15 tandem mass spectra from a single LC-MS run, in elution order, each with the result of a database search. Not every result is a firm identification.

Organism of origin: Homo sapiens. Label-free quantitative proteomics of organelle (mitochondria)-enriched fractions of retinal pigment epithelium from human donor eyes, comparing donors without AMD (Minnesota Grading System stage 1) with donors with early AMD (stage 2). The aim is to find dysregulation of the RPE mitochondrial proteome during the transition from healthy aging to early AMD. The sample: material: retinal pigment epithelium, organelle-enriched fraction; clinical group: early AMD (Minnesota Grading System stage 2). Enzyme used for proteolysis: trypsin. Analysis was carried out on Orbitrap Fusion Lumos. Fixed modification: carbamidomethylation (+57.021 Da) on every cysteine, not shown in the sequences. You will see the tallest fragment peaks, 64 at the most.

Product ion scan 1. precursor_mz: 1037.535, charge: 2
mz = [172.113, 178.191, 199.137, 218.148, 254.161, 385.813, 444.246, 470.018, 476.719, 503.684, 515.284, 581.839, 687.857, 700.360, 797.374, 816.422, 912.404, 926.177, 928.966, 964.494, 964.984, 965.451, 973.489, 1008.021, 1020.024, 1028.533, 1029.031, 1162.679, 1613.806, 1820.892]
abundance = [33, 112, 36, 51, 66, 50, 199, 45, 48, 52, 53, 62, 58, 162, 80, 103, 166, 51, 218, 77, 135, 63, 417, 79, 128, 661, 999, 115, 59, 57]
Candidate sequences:
#1 RPLRPQVVTDDD[-18.0106]GQAPEAK: 0.35
#2 RPLRPQVVTDD[-18.0106]DGQAPEAK: 0.05
Peak annotations for the first candidate:
  1029.03 p-NH3²⁺
  1028.53 p-H2O²⁺
  928.97 b17²⁺
  444.25 y4
  912.40 y9
  700.36 y7
  1162.68 b10
  797.37 y8
  964.49 b18²⁺
  254.16 b2
  581.84 b10²⁺
  1613.81 b15-NH3
  687.86 b12²⁺
  1820.89 y17
  515.28 y5
  218.15 y2

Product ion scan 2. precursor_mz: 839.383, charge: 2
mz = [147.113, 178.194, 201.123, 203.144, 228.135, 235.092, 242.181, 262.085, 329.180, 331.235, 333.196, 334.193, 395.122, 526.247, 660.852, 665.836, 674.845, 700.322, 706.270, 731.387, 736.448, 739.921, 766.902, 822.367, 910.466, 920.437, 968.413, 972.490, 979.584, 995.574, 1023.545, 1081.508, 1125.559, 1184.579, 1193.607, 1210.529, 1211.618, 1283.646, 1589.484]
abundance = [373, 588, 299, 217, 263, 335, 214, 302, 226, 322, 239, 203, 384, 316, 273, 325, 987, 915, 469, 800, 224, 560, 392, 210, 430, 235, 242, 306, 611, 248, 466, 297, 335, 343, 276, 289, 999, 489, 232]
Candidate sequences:
#1 GAVTSEALKDPDVCTD: 0.90
Peak annotations:
  1283.65 b13
  706.27 y6
  395.12 y3
  1184.58 b12
  235.09 y2
  972.49 b10
  228.14 b3
  329.18 b4

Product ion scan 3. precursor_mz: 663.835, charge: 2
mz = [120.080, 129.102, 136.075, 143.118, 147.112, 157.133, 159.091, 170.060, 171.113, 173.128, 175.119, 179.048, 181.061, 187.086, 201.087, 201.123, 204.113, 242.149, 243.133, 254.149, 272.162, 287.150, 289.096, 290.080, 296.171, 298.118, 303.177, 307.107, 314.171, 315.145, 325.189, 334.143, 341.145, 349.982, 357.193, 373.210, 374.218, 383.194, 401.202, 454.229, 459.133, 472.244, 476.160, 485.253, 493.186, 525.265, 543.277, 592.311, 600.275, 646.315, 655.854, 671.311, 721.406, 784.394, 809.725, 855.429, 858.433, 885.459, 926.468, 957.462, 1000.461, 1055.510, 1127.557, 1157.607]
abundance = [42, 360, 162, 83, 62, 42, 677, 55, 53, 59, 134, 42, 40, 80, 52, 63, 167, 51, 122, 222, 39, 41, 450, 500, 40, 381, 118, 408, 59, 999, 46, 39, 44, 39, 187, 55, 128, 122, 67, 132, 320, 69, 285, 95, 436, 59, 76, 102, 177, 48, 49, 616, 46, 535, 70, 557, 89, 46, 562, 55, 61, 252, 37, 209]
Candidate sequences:
#1 ASLEAAIADAE[-18.0106]QR: 0.50
#2 ASLEAAIAD[-18.0106]AEQR: 0.35
Peak annotations for the first candidate:
  671.31 y6
  926.47 y9
  855.43 y8
  784.39 y7
  1055.51 y10
  254.15 b3-H2O
  600.28 y5
  175.12 y1
  454.23 b5-H2O
  383.19 b4-H2O
  303.18 y2
  485.25 y4
  543.28 b6
  472.24 b5
  401.20 b4
  314.17 int LEA
  525.27 b6-H2O
  373.21 a4
  272.16 b3

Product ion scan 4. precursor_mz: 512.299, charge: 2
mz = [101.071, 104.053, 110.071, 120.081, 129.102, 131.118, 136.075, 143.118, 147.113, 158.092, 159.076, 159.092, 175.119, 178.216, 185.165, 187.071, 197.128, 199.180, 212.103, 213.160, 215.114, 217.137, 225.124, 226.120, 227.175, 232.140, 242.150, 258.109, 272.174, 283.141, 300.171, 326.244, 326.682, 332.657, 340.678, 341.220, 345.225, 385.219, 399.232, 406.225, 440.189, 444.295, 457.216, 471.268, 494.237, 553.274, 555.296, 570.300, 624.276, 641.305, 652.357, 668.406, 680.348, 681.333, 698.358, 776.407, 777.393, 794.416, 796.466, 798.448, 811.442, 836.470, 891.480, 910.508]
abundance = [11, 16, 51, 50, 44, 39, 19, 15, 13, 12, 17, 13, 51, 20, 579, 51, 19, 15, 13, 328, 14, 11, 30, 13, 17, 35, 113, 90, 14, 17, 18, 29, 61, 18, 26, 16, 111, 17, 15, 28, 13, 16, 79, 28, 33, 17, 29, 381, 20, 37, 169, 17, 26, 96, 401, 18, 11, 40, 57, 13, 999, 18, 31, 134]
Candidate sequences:
#1 IVLQID[-18.0106]NAR: 0.85
Peak annotations:
  811.44 y7
  185.17 a2
  698.36 y6
  570.30 y5
  213.16 b2
  910.51 y8
  242.15 int LQ
  681.33 y6-NH3
  457.22 y4
  175.12 y1
  794.42 y7-NH3
  326.24 b3
  406.23 y7²⁺
  680.35 y6-H2O
  340.68 y6-H2O²⁺
  553.27 y5-NH3
  341.22 int VLQ
  440.19 y4-NH3
  158.09 y1-NH3
  101.07 immonium Q

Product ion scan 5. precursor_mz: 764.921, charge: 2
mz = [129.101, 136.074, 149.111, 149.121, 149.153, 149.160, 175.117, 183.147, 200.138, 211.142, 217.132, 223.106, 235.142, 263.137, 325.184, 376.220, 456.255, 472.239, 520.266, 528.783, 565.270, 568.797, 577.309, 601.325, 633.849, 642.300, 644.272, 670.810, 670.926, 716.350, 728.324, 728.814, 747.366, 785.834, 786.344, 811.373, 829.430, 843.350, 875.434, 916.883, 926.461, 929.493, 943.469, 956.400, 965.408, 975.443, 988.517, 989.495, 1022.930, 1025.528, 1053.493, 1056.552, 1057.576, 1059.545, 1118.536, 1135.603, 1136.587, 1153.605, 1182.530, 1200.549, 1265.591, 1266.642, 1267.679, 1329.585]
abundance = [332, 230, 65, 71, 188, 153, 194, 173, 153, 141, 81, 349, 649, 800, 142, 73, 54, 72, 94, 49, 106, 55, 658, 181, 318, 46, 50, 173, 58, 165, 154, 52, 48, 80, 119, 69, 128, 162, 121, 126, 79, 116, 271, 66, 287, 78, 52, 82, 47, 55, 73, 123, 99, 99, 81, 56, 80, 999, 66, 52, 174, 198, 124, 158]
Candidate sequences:
#1 YVLPLNIDKAD[-18.0106]TGK: 0.60
#2 YVLPLNIDKADT[-18.0106]GK: 0.20
Peak annotations for the first candidate:
  1153.61 y11
  263.14 b2
  577.31 y11²⁺
  235.14 a2
  129.10 y1-H2O
  633.85 y12²⁺
  943.47 y9
  136.07 immonium Y
  601.33 y6
  183.15 int LP-CO
  716.35 y7
  200.14 int KA
  325.18 int PLN
  211.14 int LP
  829.43 y8
  1056.55 y10
  520.27 y10-NH3²⁺
  1136.59 y11-NH3
  926.46 y9-NH3
  376.22 b3
  472.24 y9²⁺
  1135.60 y11-H2O
  568.80 y11-NH3²⁺
  528.78 y10²⁺

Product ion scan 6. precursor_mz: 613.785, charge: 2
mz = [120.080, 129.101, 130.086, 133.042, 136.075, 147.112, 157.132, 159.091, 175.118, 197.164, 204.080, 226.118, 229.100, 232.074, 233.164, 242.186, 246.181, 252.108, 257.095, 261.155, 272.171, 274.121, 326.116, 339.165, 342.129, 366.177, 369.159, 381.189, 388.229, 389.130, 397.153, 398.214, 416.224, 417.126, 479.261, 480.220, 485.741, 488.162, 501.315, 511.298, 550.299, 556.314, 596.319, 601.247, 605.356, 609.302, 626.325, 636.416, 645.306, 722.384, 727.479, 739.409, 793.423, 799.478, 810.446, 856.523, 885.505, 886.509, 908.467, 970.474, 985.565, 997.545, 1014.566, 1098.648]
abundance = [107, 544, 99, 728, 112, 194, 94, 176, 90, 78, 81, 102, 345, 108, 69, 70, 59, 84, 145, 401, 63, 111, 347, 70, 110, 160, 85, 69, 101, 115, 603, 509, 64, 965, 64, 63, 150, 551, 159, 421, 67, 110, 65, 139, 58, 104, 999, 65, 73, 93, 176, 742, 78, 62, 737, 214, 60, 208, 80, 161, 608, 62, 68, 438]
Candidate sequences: unidentified

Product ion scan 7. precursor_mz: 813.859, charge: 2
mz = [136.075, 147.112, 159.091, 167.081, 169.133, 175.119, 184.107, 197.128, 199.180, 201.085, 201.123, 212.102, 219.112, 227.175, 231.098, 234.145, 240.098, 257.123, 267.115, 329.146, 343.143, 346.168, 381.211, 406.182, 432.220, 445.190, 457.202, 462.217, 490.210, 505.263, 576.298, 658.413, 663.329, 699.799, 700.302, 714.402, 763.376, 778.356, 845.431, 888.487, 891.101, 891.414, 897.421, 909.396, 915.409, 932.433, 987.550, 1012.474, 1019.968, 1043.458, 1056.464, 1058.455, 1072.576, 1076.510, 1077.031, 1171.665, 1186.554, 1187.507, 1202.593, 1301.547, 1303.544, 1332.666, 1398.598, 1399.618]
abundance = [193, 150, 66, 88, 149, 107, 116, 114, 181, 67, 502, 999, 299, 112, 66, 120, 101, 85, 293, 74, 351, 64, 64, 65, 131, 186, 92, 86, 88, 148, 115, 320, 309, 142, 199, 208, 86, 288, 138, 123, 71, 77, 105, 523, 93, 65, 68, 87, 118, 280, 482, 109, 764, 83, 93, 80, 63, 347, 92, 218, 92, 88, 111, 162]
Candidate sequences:
#1 DIPNMFMDSAGS[+27.9949]VSK: 0.80
Peak annotations:
  909.40 y9
  201.12 a2
  1056.46 y10
  343.14 int PNM
  1187.51 y11
  663.33 y7
  778.36 y8
  1301.55 y12
  700.30 y13²⁺ M+1
  147.11 y1
  505.26 y5
  699.80 y13²⁺
  234.15 y2
  576.30 y6
  1398.60 y13
  490.21 int PNMF

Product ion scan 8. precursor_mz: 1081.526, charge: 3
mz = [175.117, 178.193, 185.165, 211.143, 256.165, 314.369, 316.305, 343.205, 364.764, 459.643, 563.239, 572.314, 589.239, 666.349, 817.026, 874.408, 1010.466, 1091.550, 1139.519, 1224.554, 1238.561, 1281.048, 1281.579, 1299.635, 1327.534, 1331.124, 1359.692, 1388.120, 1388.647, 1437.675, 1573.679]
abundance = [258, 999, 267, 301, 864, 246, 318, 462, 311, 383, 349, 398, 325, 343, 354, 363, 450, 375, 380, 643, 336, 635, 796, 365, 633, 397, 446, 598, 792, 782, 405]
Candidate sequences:
#1 VGVIVDVLSDTASN[-17.0265]HNGFPVVEHADDTQPAR: 0.20
#2 VGVIVDVLSDTASNHN[-17.0265]GFPVVEHADDTQPAR: 0.20
Peak annotations for the first candidate:
  256.17 b3
  1437.68 y27²⁺
  1224.55 y23²⁺
  1388.12 y26²⁺
  343.21 y3
  1010.47 y9
  572.31 y5
  1139.52 y10
  1238.56 y11
  175.12 y1

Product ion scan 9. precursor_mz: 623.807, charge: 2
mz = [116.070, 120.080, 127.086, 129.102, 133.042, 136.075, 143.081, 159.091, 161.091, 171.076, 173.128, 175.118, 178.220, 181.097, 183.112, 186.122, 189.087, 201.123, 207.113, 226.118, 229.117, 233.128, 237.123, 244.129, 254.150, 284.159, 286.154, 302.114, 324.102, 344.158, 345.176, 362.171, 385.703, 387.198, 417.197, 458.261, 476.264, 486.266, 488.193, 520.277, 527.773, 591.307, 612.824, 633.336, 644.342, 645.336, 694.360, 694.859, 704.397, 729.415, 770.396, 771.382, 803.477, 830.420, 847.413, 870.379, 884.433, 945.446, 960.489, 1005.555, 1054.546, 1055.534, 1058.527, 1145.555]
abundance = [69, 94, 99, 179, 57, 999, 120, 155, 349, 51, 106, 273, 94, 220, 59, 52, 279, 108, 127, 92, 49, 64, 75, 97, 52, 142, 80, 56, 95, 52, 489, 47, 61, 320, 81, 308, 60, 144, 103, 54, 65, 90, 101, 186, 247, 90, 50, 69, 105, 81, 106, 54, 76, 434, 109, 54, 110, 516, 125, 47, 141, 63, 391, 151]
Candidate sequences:
#1 TSLDWWITD[-18.0106]K: 0.85
Peak annotations:
  945.45 y7
  345.18 y3
  830.42 y6
  1058.53 y8
  161.09 a2
  458.26 y4
  189.09 b2
  644.34 y5
  129.10 y1-H2O
  159.09 immonium W
  1145.56 y9
  284.16 b3-H2O
  884.43 b7-H2O
  201.12 int SL
  173.13 int SL-CO
  488.19 int DWW
  244.13 y2
  226.12 y2-H2O
  417.20 b4
  183.11 int SL-H2O
  302.11 int DW
  171.08 b2-H2O
  229.12 int LD

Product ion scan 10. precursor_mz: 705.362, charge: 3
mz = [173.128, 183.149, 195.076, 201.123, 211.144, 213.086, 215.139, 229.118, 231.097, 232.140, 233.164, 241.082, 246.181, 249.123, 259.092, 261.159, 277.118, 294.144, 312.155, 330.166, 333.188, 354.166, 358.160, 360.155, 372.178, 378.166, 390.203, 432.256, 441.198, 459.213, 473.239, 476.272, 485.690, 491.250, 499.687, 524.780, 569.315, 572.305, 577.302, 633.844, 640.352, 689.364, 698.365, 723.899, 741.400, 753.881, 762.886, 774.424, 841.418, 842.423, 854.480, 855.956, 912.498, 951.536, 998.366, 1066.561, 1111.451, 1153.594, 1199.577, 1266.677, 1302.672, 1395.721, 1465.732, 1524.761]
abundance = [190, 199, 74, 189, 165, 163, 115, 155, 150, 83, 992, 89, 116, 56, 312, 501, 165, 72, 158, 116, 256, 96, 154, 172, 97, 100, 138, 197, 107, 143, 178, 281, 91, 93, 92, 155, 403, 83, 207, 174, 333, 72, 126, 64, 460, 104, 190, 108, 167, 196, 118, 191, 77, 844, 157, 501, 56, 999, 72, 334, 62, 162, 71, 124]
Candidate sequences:
#1 LFETVEELSS[+27.9949]PLTAHVTGR: 0.85
Peak annotations:
  1153.59 y11
  233.16 a2
  951.54 y9
  1066.56 y10
  261.16 b2
  741.40 y7
  569.32 y5
  1266.68 y12
  640.35 y6
  259.09 int EE
  476.27 y9²⁺
  333.19 y3
  577.30 y11²⁺
  183.15 int PL-CO
  432.26 y4
  173.13 int TV-CO
  762.89 y14²⁺
  201.12 int TV
  473.24 b4-H2O
  633.84 y12²⁺
  360.16 int FET-H2O
  277.12 int FE
  211.14 int PL
  213.09 int S[+27.9949]P
  1395.72 y13
  312.16 int ETV-H2O
  229.12 int VE
  524.78 y10-H2O²⁺
  358.16 int VEE
  231.10 int ET
  390.20 b3
  698.37 y13²⁺
  1524.76 y14
  854.48 y8
  330.17 int ETV
  215.14 int LT
  753.88 y14-H2O²⁺
  378.17 int FET
  372.18 int EEL
  354.17 int EEL-H2O
  491.25 b4
  241.08 int EE-H2O
  572.31 b5-H2O
  232.14 y2
  195.08 int S[+27.9949]P-H2O
  689.36 y13-H2O²⁺
  249.12 int FE-CO

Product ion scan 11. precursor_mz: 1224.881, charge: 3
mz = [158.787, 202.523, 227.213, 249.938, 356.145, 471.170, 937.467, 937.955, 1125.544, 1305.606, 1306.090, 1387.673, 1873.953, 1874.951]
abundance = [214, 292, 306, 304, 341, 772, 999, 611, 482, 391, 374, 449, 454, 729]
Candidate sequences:
#1 GEPEEDLEYFECSNVPVSTINHAFSSSEAGIEK selected as M+1: 0.60
Peak annotations:
  937.47 y18²⁺
  471.17 int PEED
  1874.95 y18 M+1
  1125.54 y11
  1873.95 y18
  1305.61 y24²⁺
  356.15 int EPE

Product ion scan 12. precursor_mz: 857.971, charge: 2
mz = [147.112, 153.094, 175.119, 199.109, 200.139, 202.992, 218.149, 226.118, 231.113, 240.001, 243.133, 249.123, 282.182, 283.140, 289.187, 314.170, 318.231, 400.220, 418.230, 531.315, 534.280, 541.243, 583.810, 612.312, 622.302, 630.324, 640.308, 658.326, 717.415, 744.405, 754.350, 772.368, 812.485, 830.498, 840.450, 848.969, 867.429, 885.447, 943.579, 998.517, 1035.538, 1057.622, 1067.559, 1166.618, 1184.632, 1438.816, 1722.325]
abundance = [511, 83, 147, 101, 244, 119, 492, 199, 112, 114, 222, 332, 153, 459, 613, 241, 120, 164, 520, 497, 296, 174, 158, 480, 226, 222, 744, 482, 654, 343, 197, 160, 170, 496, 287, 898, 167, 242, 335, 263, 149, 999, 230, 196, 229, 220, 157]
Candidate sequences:
#1 EFGD[-18.0106]KVNLLSVLEAAK: 0.80
#2 E[-18.0106]FGDKVNLLSVLEAAK: 0.05
Peak annotations for the first candidate:
  1057.62 y10
  848.97 p-H2O²⁺
  640.31 b6-H2O
  717.42 y7
  289.19 y3
  418.23 y4
  147.11 y1
  531.32 y5
  830.50 y8
  218.15 y2
  658.33 b6
  283.14 int GD[-18.0106]K
  943.58 y9
  249.12 a2
  534.28 b10-H2O²⁺
  998.52 b9
  200.14 y2-H2O
  885.45 b8
  314.17 int LEA
  1067.56 b10-H2O
  1184.63 b11
  243.13 int LE
  630.32 a6
  1438.82 y14
  226.12 int D[-18.0106]K
  754.35 b7-H2O
  1166.62 b11-H2O
  541.24 b5-H2O
  812.49 y8-H2O
  867.43 b8-H2O
  400.22 y4-H2O
  772.37 b7
  583.81 b11-H2O²⁺

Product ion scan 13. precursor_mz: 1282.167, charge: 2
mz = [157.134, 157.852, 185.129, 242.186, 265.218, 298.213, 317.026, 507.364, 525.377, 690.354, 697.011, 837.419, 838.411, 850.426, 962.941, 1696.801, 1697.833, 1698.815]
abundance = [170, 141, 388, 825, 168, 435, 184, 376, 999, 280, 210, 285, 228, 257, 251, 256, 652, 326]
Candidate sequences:
#1 AILKVPEDPTQCFLLFANQTEK selected as M+1: 0.60
Peak annotations:
  525.38 b5
  242.19 int LK
  298.21 b3
  185.13 b2
  507.36 b5-H2O
  837.42 y7
  690.35 y6
  157.13 a2

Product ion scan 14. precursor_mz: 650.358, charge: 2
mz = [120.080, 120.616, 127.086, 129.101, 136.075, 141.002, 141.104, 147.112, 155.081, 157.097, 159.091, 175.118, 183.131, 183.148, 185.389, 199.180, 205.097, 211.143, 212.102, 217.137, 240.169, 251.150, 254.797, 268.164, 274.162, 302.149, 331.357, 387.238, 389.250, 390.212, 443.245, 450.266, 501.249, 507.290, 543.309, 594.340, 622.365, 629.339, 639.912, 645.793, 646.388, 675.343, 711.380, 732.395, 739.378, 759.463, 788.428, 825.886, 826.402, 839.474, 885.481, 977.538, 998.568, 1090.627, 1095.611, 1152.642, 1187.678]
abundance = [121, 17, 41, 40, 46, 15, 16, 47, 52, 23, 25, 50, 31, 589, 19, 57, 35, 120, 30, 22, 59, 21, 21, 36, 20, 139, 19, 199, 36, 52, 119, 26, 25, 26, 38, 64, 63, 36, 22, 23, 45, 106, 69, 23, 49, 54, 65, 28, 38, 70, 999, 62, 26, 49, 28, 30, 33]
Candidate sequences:
#1 FGPIPLGS[+27.9949]LGWK: 0.85
Peak annotations:
  885.48 y8
  183.15 int PI-CO
  302.15 b3
  120.08 immonium F
  211.14 int PI
  443.25 y8²⁺
  675.34 y6
  788.43 y7
  155.08 int GP
  390.21 y3
  147.11 y1
  127.09 int GP-CO
  129.10 y1-H2O
  268.16 int GPI
  205.10 b2
  1152.64 y11
  1095.61 y10
  998.57 y9
  159.09 immonium W

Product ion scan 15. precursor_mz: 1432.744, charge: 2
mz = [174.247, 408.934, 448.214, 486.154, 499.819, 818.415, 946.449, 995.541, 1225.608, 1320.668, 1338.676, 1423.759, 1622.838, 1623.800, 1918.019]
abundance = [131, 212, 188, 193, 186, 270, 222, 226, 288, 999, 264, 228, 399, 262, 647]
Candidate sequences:
#1 ASAFALQEQPVVNAVIDDTTKEVVYR selected as M+1: 0.90
Peak annotations:
  1320.67 y11-H2O
  1918.02 y17
  1622.84 y14
  1225.61 y10
  818.42 b8
  1338.68 y11
  1423.76 p-NH3²⁺
  995.54 y8
  946.45 b9
  448.21 b5